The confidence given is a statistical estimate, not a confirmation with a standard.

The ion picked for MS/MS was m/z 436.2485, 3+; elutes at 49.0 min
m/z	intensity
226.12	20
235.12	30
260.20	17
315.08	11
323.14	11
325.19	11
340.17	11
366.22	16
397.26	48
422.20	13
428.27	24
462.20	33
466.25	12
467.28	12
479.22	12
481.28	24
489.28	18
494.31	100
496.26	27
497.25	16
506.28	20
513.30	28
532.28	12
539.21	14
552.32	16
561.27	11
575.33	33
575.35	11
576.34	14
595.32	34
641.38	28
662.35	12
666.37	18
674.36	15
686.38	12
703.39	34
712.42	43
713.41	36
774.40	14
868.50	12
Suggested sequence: NPQVGVAFPHIK
Assignment confidence: high, 99%
Molecular formula: C61H95N17O15
Precursor error: +3.3 ppm
Bonds covered: 8 of 11
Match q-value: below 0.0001
Organism: Homo sapiens
Observed mass: 1305.724 Da
Matched peaks: 235.12 -> internal PH | 260.20 -> y2 | 323.14 -> b3-NH3 | 325.19 -> internal PQV | 340.17 -> b3 | 397.26 -> y3 | 422.20 -> b4-NH3 | 479.22 -> b5-NH3 | 481.28 -> internal PQVGV | 494.31 -> y4 | 496.26 -> b5 | 595.32 -> b6 | 641.38 -> y5 | 666.37 -> b7 | 712.42 -> y6 | 868.50 -> y8

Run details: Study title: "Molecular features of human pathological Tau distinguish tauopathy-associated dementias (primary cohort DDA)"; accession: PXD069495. The origin of the sample is Homo sapiens. Sample conditions: material: cerebral cortex; clinical group: Alzheimer disease; extract: sarkosyl-insoluble fraction. The proteins underwent trypsin digestion. The experiment used timsTOF Pro as its mass spectrometer.